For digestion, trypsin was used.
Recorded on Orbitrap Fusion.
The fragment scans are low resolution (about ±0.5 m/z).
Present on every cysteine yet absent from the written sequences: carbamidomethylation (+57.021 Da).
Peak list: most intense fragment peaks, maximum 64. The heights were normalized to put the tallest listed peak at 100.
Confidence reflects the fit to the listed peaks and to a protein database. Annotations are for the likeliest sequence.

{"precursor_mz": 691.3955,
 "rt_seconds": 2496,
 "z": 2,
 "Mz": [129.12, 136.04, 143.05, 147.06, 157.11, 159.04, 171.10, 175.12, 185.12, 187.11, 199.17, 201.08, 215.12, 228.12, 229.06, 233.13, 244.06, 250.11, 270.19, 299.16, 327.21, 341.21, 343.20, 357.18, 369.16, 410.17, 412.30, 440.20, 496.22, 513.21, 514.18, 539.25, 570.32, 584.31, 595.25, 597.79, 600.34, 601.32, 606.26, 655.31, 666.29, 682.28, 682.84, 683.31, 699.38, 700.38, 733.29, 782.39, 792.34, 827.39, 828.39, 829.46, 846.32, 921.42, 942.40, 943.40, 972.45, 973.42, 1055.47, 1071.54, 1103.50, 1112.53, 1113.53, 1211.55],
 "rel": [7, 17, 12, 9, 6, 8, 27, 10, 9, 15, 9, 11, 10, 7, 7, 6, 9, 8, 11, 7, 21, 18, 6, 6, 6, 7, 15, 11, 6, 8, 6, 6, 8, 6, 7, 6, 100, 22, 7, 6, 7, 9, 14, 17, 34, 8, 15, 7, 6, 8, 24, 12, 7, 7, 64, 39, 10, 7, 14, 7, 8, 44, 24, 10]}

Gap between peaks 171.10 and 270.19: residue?
Gap: 99.09 | Match: valine (V) | Residue mass: 99.07

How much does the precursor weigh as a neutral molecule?
Result 1380.776 Da; calc: (m/z − 1.00728) × 2.

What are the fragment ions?
a2 143.05, y1-18 157.11, b2 171.10, y1 175.12, y2-18 228.12, b3 270.19, a4 299.16, b4 327.21, y3-18 341.21, a5 412.30, b5 440.20, y6 600.34, y6 iso1 601.32, y12^2 606.26, a7 655.31, b7-17 666.29, b7 683.31, y7 699.38, y7 iso1 700.38, b8 782.39, y8 828.39, y8 iso1 829.46, y9 942.40, y9 iso1 943.40, y10 1055.47, y11 1112.53, y11 iso1 1113.53, y12 1211.55

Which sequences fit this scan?
VAVGINEVPSGLAR
Est. probability: 99%

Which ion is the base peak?
m/z 600.34 is identified as y6, representing the last 6 residues (PSGLAR), charge 1+.

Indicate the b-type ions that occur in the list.
b2, b3, b4, b5, b7 and b8.

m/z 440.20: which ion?
m/z 440.20, ion b5, the first 5 residues (VAVGI), charge 1+.